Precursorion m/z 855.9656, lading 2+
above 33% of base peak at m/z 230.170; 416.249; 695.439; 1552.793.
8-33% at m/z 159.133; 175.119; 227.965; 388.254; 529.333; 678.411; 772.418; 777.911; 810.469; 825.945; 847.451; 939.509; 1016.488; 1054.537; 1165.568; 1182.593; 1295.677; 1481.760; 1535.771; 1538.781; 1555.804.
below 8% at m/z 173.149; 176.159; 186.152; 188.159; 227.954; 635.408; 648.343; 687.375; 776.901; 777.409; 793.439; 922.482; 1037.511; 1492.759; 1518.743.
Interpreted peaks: whole tag (230.17), b(1) (416.25), y(3) (695.44), precursor-NH3 2+ (847.45), y(8) (1295.68), y(5) (939.51), y(1) (175.12), b(6) (1016.49), b(4) (772.42), a(1) (388.25), b(2) (529.33), y(7) (1182.59), y(3)-NH3 (678.41), y(4) (810.47), y(7)-NH3 (1165.57), y(6) (1054.54), y(4)-NH3 (793.44), y(5)-NH3 (922.48), b(7) 2+ (687.38), y(6)-NH3 (1037.51), y(8) 2+ (648.34)
First choice: [+229.1629]-WIQDEDK[+229.1629]YR
Probability: 99%
Other contenders: none found
Calculated monoisotopic mass: 1709.9143 Da; Error: +1.4 ppm; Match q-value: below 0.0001

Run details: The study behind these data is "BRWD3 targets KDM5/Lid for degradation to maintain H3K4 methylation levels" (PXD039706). The analysed material came from Drosophila melanogaster. Experimental condition: material: embryos; time: 18-24 h after egg laying; extract: anti-HA immunoprecipitation; mixed conditions: BRWD3-HA IP and Oregon-R control IP, 3 replicates each. Digestion: trypsin. The fragmentation method was HCD, and the measurements were made on Orbitrap Fusion.